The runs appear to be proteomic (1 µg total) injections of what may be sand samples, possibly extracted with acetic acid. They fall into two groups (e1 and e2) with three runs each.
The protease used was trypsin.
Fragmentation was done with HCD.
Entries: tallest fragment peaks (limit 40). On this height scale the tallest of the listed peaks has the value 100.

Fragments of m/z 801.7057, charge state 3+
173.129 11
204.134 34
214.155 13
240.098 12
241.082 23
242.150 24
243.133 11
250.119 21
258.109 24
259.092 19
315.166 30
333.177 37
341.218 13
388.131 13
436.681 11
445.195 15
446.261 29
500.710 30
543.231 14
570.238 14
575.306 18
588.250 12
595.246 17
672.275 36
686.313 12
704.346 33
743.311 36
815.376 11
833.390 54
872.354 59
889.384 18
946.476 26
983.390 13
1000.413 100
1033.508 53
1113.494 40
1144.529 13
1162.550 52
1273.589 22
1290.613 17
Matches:
1. NYQHEAEQLQESLEEEIEGK (99%)
Modifications: none
Calculated monoisotopic mass: 2402.0874 Da
Bonds covered: 15 of 19
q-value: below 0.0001
Residues whose order the peaks leave open: N1-H4, G19-K20
Identified fragments: [(204.134, "y2"), (214.155, "int. QL-CO"), (240.098, "int. EQ-H2O"), (241.082, "int. EE-H2O"), (242.150, "int. QL"), (243.133, "int. LE"), (250.119, "a2"), (258.109, "int. EQ"), (259.092, "int. EE"), (315.166, "y3-H2O"), (333.177, "y3"), (436.681, "b7(2+)"), (446.261, "y4"), (500.710, "b8(2+)"), (543.231, "b4"), (575.306, "y5"), (672.275, "b5"), (704.346, "y6"), (743.311, "b6"), (815.376, "y7-H2O"), (833.390, "y7"), (872.354, "b7"), (946.476, "y8"), (983.390, "b8-NH3"), (1000.413, "b8"), (1033.508, "y9"), (1113.494, "b9"), (1144.529, "y10-H2O"), (1162.550, "y10"), (1273.589, "y11-NH3"), (1290.613, "y11")]